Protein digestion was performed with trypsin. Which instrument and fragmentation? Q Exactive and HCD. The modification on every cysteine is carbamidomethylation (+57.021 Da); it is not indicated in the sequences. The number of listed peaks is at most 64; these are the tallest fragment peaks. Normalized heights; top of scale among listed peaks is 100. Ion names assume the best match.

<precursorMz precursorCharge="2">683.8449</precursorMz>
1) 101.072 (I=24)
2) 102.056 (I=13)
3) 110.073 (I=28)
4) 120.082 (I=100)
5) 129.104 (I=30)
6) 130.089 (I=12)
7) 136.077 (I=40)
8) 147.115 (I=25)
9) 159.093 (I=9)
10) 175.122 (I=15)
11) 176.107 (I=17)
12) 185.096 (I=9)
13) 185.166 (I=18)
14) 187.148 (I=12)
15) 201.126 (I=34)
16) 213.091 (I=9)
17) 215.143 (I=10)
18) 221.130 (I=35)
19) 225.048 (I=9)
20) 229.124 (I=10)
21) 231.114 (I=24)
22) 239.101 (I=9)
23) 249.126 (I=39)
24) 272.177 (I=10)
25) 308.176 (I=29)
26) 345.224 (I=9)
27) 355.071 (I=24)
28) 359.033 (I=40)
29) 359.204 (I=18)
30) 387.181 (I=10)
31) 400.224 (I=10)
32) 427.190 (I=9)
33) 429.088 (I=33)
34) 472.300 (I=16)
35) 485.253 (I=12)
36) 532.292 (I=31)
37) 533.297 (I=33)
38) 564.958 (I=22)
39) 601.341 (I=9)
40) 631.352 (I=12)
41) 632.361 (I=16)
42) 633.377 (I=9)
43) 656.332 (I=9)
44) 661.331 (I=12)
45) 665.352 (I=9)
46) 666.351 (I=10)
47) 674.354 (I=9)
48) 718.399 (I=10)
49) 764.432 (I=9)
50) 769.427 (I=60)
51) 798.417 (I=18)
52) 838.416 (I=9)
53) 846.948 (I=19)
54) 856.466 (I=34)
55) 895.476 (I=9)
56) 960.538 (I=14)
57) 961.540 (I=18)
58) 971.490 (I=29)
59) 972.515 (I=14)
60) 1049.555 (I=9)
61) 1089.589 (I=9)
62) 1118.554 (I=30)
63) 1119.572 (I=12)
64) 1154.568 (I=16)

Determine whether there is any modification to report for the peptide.
No reportable modification.

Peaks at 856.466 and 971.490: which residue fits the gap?
The two peaks differ by 115.024; this matches aspartate (D), residue mass 115.027.

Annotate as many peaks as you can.
175.122 y1 | 359.204 y3 | 472.300 y4 | 601.341 y5 | 769.427 y7 | 856.466 y8 | 971.490 y9 | 1118.554 y10 | 249.126 b2 | 231.114 b2-H2O | 221.130 a2 | 102.056 immonium E | 120.082 immonium F

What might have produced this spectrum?
#1 FTFDSPAELPSR (almost certain)

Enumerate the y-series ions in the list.
y1, y3, y4, y5, y7, y8, y9 and y10.

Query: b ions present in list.
b2.

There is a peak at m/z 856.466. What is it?
The ion y8 gives the peak at m/z 856.466; it corresponds to the last 8 residues (SPAELPSR), charge 1+.

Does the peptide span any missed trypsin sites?
Zero.